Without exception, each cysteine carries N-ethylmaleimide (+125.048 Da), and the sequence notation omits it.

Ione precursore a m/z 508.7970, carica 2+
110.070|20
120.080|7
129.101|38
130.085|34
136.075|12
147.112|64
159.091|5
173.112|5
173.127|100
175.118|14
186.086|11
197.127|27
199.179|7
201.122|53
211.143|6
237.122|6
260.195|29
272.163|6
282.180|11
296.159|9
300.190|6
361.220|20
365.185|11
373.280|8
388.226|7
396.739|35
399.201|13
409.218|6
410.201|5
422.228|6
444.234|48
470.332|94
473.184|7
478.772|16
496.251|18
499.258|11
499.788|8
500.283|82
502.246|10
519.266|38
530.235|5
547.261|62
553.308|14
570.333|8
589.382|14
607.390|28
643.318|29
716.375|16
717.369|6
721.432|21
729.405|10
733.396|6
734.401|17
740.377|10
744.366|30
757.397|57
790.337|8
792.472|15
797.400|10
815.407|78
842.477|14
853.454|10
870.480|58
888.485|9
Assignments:
147.112	y1 +K
260.195	y2 +L
373.280	y3 +L
470.332	y4 +P
607.390	y5 +H
721.432	y6 +N
361.220	y6^2
792.472	y7 +A
396.739	y7^2
296.159	b3 +[Gln->pyro-Glu]-QIA
410.201	b4 +N
547.261	b5 +H
757.397	b7 +PL
870.480	b8 +L
129.101	y1-H2O
130.085	y1-NH3
388.226	y7-NH3^2
530.235	b5-NH3
740.377	b7-NH3
853.454	b8-NH3
197.127	a2
519.266	a5
729.405	a7
499.788	prec-H2O^2
500.283	prec-NH3^2
186.086	internal AN
211.143	internal PL
110.070	imm H
Interpretation: [Gln->pyro-Glu]-QIANHPLLK
Probability: 0.99
Mods: cyclisation to pyroglutamate on the N-terminus
Elemental formula: C47H77N13O12
Mass error: -2.0 ppm
Bond coverage: 7 of 8
Observed mass: 1015.579 Da
Order not fixed by the main ion series: Q1-I2

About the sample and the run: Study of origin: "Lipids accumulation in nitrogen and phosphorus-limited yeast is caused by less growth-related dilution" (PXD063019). Species in the dataset: Yarrowia lipolytica and Rhodotorula toruloides. Recorded for this sample: strain: IFO0880; material: cells; method: label-free data-dependent acquisition, Orbitrap Fusion Lumos. Proteins were digested with trypsin. The data were collected using HCD fragmentation.